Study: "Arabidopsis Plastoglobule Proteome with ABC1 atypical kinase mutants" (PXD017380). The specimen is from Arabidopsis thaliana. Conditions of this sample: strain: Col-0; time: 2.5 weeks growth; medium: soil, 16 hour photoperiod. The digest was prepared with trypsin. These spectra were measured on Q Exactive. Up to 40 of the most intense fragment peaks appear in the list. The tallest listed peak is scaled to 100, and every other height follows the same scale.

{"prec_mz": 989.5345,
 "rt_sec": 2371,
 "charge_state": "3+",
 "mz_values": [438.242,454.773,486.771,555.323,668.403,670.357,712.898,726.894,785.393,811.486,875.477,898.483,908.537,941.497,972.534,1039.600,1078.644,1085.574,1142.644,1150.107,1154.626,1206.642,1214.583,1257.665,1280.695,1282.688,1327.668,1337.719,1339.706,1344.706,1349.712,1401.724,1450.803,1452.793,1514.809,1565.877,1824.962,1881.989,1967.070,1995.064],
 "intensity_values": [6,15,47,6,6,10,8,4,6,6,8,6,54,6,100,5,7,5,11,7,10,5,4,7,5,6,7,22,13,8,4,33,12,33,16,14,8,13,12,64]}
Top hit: IGVGEVIKGWDQGILGSDGIPPM[+15.9949]LTGGKR (prob. 99%)
Modifications: oxidation on M23 | Precursor neutral mass: 2965.582 Da
Explained peaks: 875.477 -> y8; 438.242 -> y8^2+; 972.534 -> y9; 486.771 -> y9^2+; 1142.644 -> y11; 1257.665 -> y12; 1344.706 -> y13; 1401.724 -> y14; 1514.809 -> y15; 1150.107 -> y22^2+; 1206.642 -> y23^2+; 555.323 -> b6; 668.403 -> b7; 1039.600 -> b10; 1154.626 -> b11; 1282.688 -> b12; 1339.706 -> b13; 670.357 -> b13^2+; 1452.793 -> b14; 726.894 -> b14^2+; 1565.877 -> b15; 1824.962 -> b18; 1881.989 -> b19; 941.497 -> b19^2+; 1995.064 -> b20; 811.486 -> y8-CH4SO; 908.537 -> y9-CH4SO; 454.773 -> y9-CH4SO^2+; 1078.644 -> y11-CH4SO; 1280.695 -> y13-CH4SO; 1327.668 -> y13-NH3; 1337.719 -> y14-CH4SO; 1450.803 -> y15-CH4SO; 898.483 -> y18-NH3^2+; 1967.070 -> a20